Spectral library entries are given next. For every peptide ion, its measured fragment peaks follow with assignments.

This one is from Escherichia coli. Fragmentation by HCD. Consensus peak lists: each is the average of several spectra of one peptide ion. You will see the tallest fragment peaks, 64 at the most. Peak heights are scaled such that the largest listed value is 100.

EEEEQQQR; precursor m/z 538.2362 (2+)
101.07 : 25 <imm Q>, 102.05 : 99 <a1>, 112.09 : 8 <imm R-NH3>, 116.07 : 5, 129.07 : 25
129.10 : 13, 130.05 : 10, 136.08 : 11, 147.11 : 10, 158.09 : 16 <y1-NH3>
167.08 : 26, 168.07 : 9, 175.12 : 87 <y1>, 195.08 : 55, 213.09 : 58
223.07 : 9, 231.10 : 83 <a2>, 234.13 : 6, 235.14 : 15, 239.11 : 6
240.10 : 33 <int(EQ-H2O)>, 240.13 : 5, 241.08 : 100 <b2-H2O>, 257.12 : 11 <int(QQ)>, 257.16 : 16
258.11 : 10 <int(EQ)>, 258.14 : 26, 259.09 : 41 <b2>, 268.14 : 7, 269.12 : 10
275.17 : 13, 286.15 : 33 <y2-NH3>, 303.18 : 50 <y2>, 310.13 : 6, 351.13 : 19
352.11 : 15, 368.16 : 9, 369.14 : 13, 370.12 : 15 <b3-H2O>, 380.16 : 8
396.20 : 10, 397.18 : 10, 409.17 : 8, 413.23 : 6 <y3-H2O>, 414.21 : 27 <y3-NH3>
431.24 : 62 <y3>, 462.16 : 9, 524.26 : 7, 525.24 : 14, 541.28 : 7 <y4-H2O>
542.27 : 41 <y4-NH3>, 559.29 : 76 <y4>, 636.28 : 6, 653.30 : 13, 670.33 : 21 <y5-H2O>
671.31 : 14 <y5-NH3>, 688.34 : 67 <y5>, 781.36 : 7, 782.35 : 7, 799.37 : 19 <y6-H2O>
800.36 : 12 <y6-NH3>, 817.38 : 75 <y6>, 928.42 : 6 <y7-H2O>, 946.42 : 10 <y7>
Conf.: 99%

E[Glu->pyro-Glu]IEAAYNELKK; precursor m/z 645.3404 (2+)
101.07 : 14, 102.06 : 61 <imm E>, 104.05 : 10, 110.07 : 18, 115.09 : 8
116.07 : 9, 120.08 : 21, 127.09 : 8, 129.07 : 10, 129.10 : 54 <y1-H2O>
130.09 : 26 <y1-NH3>, 136.08 : 31 <imm Y>, 147.11 : 44 <y1>, 155.08 : 17, 173.09 : 13 <int(EA-CO)>
175.12 : 17, 183.15 : 27, 187.14 : 10, 197.13 : 90 <a2>, 200.14 : 14
201.09 : 35 <int(EA)>, 211.14 : 55, 215.14 : 10, 217.14 : 9, 225.12 : 59 <b2>
226.12 : 8 <b2+i>, 229.16 : 10, 242.19 : 9 <int(LK)>, 244.09 : 10 <int(NE)>, 244.13 : 11
261.13 : 9, 275.21 : 26 <y2>, 288.20 : 7, 303.15 : 15, 314.17 : 8 <int(IEA)>
322.19 : 10, 326.17 : 17 <a3>, 326.21 : 13, 343.20 : 71, 354.17 : 100 <b3>
357.18 : 10 <int(NEL)>, 388.29 : 15 <y3>, 397.72 : 7 <y6^2>, 400.21 : 10, 407.15 : 12
425.20 : 69 <b4>, 433.24 : 13 <y7^2>, 447.23 : 16, 468.76 : 27 <y8^2>, 471.27 : 10
478.19 : 8 <int(AYNE)>, 485.30 : 18, 496.24 : 26 <b5>, 513.29 : 14, 517.33 : 9 <y4>
524.28 : 23 <y9-H2O^2>, 533.28 : 10 <y9^2>, 586.34 : 11, 631.38 : 35 <y5>, 794.44 : 76 <y6>
865.48 : 70 <y7>, 902.39 : 8 <b8>, 936.52 : 38 <y8>, 1065.56 : 9 <y9>
Conf.: 99%